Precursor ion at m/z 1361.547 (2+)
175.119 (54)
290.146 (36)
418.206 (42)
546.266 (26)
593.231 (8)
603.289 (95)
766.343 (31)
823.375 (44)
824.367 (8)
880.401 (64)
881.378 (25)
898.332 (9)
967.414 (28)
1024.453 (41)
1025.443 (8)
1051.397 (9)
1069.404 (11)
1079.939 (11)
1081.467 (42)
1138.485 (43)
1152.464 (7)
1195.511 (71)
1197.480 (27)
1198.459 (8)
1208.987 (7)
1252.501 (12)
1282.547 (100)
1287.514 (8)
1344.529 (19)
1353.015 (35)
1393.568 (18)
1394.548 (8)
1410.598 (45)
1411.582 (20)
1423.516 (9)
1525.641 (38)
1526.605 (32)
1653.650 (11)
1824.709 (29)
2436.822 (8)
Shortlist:
#1 MSSGGGSGGGYGNQDQSGGGGSGGYGQQDR, 0.99
Modified residues: none
Molecular formula: C104H156N38O47S
Monoisotopic mass: 2721.0706 Da
Share of listed intensity explained: 86%
Measured neutral mass: 2721.079 Da
Annotation:
y_1	175.119
y_2	290.146
y_3	418.206
y_4	546.266
y_5	603.289
y_6	766.343
y_7	823.375
y_8	880.401
y_9	967.414
y_10	1024.453
y_11	1081.467
y_12	1138.485
y_13	1195.511
y_14	1282.547
y_15	1410.598
y_16	1525.641
y_23++	1079.939
y_27++	1208.987
y_28++	1252.501
b_11	898.332
b_13	1069.404
b_14	1197.480
y_15-NH3	1393.568
y_29-NH3++	1287.514
b_13-H2O	1051.397
b_16-NH3	1423.516
b_22-H2O	1824.709
precursor-NH3++	1353.015

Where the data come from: The sample material stems from Homo sapiens. Sample details: material: cultured cells; method: SILAC triplex (light, medium, heavy), Q Exactive HCD DDA; mixed cell types: embryonic stem cells, embryonic stem cell-derived MSC, bone marrow-derived MSC; extract: chromatin-bound protein fraction; fraction: 1. The fragmentation method was HCD.